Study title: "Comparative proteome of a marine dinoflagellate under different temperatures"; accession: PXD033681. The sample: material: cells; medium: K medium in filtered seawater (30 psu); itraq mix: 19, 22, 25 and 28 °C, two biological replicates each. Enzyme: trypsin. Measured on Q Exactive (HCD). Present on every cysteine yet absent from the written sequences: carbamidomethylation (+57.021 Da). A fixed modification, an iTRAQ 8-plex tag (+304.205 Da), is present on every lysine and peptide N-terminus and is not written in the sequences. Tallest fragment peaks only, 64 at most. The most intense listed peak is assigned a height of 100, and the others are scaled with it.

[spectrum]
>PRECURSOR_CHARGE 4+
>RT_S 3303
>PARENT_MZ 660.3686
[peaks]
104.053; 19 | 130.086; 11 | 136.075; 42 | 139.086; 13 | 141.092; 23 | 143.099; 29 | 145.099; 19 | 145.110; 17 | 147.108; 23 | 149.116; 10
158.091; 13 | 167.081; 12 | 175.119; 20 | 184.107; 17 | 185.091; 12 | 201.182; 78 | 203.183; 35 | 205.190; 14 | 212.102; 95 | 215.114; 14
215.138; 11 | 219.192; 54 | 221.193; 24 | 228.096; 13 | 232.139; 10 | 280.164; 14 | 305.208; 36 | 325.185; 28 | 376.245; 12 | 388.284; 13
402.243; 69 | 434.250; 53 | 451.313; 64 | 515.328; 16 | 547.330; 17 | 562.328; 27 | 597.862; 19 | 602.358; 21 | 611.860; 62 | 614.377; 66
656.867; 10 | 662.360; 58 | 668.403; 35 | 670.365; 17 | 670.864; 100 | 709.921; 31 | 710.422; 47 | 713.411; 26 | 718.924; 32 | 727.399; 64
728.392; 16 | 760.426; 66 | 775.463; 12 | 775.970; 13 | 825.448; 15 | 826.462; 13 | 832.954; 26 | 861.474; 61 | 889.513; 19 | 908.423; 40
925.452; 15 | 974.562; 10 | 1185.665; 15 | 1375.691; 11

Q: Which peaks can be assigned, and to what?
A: {"104.053": "imm(M)", "158.091": "y1-NH3+", "175.119": "y1+", "215.114": "y2-NH3+", "232.139": "y2+", "325.185": "internal-LPN", "402.243": "y4+", "434.250": "b1+", "515.328": "y5+", "547.330": "b2+", "602.358": "y6+", "662.360": "b3+", "670.864": "b6++", "727.399": "b7++", "760.426": "y8+", "832.954": "b9++", "861.474": "y9+", "889.513": "b10++", "908.423": "b5+", "974.562": "y10+", "1185.665": "y12+"}

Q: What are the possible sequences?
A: ELDMDKLPNITTGSLGLGR, probability 0.99

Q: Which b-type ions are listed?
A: b1, b2, b3, b5, b6, b7, b9 and b10.

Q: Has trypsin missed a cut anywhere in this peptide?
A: Cleavage was missed after K6, for a total of 1.